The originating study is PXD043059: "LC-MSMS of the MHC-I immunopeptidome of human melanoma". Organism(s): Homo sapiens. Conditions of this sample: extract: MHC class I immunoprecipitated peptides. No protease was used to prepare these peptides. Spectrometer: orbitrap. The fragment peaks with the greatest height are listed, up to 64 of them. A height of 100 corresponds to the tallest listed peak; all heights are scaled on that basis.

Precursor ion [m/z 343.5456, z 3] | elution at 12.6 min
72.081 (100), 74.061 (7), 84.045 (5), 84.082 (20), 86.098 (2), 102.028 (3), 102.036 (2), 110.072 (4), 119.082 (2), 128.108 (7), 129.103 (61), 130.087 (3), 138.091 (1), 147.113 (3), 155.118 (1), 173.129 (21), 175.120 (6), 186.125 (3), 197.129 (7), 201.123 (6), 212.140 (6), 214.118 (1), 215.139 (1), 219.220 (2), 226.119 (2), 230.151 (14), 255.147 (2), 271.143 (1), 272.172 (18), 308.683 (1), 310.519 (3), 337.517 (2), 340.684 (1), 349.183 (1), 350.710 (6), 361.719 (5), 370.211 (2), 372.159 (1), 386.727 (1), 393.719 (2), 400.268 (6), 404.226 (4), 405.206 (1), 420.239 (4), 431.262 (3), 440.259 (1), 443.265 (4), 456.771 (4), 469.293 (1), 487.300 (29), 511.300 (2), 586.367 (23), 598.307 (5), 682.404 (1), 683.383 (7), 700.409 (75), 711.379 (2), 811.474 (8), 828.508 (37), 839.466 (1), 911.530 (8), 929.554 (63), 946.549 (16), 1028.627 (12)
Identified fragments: 72.081 Imm-V; 74.061 Imm-T; 84.082 Imm-K-NH3; 173.129 a2; 175.120 y1; 186.125 internal-NV-CO; 201.123 b2; 212.140 internal-TK-H2O; 214.118 internal-NV; 230.151 internal-TK; 255.147 y2-NH3; 272.172 y2; 350.710 y6^2; 400.268 y3; 443.265 b4; 456.771 y8-NH3^2; 469.293 y4-H2O; 487.300 y4; 586.367 y5; 682.404 y6-H2O; 683.383 y6-NH3; 700.409 y6; 811.474 y7-NH3; 828.508 y7; 929.554 y8; 1028.627 prec
What it could be:
1. VTKNVSKPR: almost certain, 99%
Molecular formula: C44H81N15O13
Mass error: +1.1 ppm
Share of listed intensity explained: 73%
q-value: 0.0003
Taxon: Homo sapiens
Order not fixed by the main ion series: none